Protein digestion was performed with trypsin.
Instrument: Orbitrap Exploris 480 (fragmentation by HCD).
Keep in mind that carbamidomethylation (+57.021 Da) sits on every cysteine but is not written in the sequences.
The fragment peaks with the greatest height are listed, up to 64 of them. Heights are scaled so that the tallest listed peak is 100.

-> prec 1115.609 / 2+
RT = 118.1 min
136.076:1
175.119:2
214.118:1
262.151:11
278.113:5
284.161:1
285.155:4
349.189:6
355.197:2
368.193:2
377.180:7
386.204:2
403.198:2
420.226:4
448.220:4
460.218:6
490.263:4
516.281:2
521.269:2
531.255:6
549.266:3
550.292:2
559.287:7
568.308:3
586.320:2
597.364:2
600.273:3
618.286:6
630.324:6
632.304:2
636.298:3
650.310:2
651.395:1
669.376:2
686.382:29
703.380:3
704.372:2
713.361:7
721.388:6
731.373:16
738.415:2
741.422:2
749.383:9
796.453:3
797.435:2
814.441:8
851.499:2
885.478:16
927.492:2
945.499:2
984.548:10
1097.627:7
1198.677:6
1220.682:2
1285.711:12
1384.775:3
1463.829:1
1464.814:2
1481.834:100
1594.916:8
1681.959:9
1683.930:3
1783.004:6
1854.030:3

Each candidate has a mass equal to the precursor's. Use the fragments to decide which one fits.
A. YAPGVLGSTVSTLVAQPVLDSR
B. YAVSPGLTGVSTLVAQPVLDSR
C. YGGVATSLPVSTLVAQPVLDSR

The answer is C, YGGVATSLPVSTLVAQPVLDSR. Ion types: b and y; matched: 14 for A, 14 for B and 24 for C.

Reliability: secure
Peak labels:
1481.834	y14
686.382	y6
731.373	b8-H2O
885.478	y8
1285.711	y12
262.151	y2
984.548	y9
1681.959	y16
749.383	b8
814.441	y7
1594.916	y15
377.180	b4
1097.627	y10
618.286	b7-H2O
349.189	a4
1198.677	y11
721.388	a8
531.255	b6-H2O
1783.004	y17
278.113	b3
490.263	y4
420.226	a5
448.220	b5
285.155	internal GGVA
549.266	b6
636.298	b7
1384.775	y13
1854.030	b19
1464.814	y14-NH3
521.269	a6
597.364	internal PVSTLV
175.119	y1
945.499	b10
741.422	y14 2+
927.492	b10-H2O
136.076	imm Y
214.118	internal GGV
1463.829	y14-H2O
284.161	internal PVS